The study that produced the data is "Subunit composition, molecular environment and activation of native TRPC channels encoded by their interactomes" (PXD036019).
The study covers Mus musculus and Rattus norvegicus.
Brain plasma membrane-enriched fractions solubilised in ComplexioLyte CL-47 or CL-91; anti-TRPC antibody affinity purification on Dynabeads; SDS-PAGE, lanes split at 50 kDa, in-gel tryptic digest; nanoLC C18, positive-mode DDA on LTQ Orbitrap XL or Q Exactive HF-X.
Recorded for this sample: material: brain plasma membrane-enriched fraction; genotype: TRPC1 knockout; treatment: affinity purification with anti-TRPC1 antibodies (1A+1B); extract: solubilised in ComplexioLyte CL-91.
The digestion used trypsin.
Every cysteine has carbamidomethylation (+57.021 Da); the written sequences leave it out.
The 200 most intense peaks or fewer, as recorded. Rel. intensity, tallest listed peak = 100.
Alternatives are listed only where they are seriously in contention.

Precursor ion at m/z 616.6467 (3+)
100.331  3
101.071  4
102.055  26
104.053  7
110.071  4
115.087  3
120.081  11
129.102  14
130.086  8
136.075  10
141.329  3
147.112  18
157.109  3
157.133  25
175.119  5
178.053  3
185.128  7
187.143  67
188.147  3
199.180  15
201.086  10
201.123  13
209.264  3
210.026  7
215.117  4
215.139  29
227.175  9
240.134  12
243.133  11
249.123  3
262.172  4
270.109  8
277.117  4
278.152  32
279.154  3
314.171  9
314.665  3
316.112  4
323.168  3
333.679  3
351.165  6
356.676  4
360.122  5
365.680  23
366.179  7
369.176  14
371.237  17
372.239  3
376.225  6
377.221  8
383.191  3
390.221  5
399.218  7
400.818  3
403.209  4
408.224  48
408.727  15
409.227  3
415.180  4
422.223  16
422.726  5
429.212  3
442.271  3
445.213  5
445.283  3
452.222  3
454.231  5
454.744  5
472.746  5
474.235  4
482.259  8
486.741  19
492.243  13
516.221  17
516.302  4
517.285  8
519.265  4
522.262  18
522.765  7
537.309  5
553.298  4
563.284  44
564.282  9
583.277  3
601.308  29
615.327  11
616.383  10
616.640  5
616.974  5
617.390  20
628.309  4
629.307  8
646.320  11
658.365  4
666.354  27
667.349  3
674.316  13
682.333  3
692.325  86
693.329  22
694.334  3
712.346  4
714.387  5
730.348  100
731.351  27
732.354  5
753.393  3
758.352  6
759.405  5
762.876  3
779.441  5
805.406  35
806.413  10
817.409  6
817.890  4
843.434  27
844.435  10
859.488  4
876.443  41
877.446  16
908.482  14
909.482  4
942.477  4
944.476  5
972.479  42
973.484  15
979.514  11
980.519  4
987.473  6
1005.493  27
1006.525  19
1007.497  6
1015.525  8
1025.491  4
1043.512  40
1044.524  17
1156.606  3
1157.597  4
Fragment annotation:
147.112,y1
278.152,y2
377.221,y3
492.243,y4
563.284,y5
692.325,y6
805.406,y7
403.209,y7^2+
876.443,y8
1005.493,y9
817.409,y14^2+
215.139,b2
371.237,b3
730.348,b6
365.680,b6^2+
843.434,b7
422.223,b7^2+
972.479,b8
486.741,b8^2+
1043.512,b9
522.262,b9^2+
1156.606,b10
129.102,y1-18
130.086,y1-17
474.235,y4-18
674.316,y6-18
987.473,y9-18
666.354,b6-64
712.346,b6-18
356.676,b6-18^2+
779.441,b7-64
908.482,b8-64
979.514,b9-64
1025.491,b9-18
187.143,a2
944.476,a8
1015.525,a9
616.640,parent^3+
157.133,internal AI-28
185.128,internal AI
201.086,internal EA
243.133,internal IE
314.171,internal IEA
316.112,internal EAS(fo)
360.122,internal PM(ox)D
415.180,internal EAS(fo)V
516.221,internal RPM(ox)D
102.055,imm(E)
104.053,imm(M)
188.147,a2 isotope
279.154,y2 isotope
366.179,b6^2+ isotope
372.239,b3 isotope
422.726,b7^2+ isotope
522.765,b9^2+ isotope
564.282,y5 isotope
616.974,parent^3+ isotope
667.349,b6-64 isotope
693.329,y6 isotope
694.334,y6 2nd isotope
731.351,b6 isotope
732.354,b6 2nd isotope
806.413,y7 isotope
844.435,b7 isotope
877.446,y8 isotope
909.482,b8-64 isotope
973.484,b8 isotope
980.519,b9-64 isotope
1044.524,b9 isotope
1157.597,b10 isotope
Rank 1: TIRPM(ox)DIEAIEAS(fo)VMK
Est. probability: 90%
Mods: oxidation on M5 and formylation on S13; Molecular formula: C78H134N20O27S2; Calculated monoisotopic mass: 1846.9169 Da; Mass error: +0.8 ppm; Matched intensity: 71%; Bond coverage: 12 of 15; Observed mass: 1846.918 Da